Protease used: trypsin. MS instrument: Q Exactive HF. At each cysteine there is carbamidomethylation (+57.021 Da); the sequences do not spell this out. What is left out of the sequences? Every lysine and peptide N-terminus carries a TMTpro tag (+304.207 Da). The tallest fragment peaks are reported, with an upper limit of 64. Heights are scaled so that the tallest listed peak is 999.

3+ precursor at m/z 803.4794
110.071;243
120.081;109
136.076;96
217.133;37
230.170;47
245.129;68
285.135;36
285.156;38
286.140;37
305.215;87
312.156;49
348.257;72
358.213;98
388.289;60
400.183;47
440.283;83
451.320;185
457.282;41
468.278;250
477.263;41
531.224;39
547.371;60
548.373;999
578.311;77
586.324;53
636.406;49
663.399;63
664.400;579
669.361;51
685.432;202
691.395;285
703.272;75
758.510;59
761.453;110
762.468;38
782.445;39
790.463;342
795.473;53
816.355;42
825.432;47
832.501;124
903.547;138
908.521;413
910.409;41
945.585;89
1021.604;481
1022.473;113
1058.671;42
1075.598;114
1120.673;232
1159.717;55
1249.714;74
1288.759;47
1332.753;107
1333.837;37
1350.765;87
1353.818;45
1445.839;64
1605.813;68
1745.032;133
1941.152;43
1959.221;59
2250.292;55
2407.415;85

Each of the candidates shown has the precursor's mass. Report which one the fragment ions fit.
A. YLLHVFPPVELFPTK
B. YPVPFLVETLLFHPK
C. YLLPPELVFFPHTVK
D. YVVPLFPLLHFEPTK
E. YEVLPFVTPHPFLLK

B, that is, YPVPFLVETLLFHPK. Counting the matched b and y ions gives 3 for A, 18 for B, 3 for C, 5 for D and 5 for E.

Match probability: 99%
Fragment matches:
ion	m/z
y(1)	451.320
y(2)	548.373
y(3)	685.432
y(4)	832.501
y(5)	945.585
y(6)	1058.671
y(7)	1159.717
y(8)	1288.759
y(12)	1745.032
y(14)	1941.152
b(1)	468.278
b(3)	664.400
b(4)	761.453
b(5)	908.521
b(6)	1021.604
b(7)	1120.673
b(8)	1249.714
b(9)	1350.765
b(9)-H2O	1332.753
b(10)-H2O	1445.839
a(1)	440.283
a(3)	636.406
internal PF-CO	217.133
internal PF	245.129
internal FH	285.135
internal PFL	358.213
internal VPFL	457.282
internal PFLVE	586.324
immonium H	110.071
immonium F	120.081
immonium Y	136.076
tag ion	305.215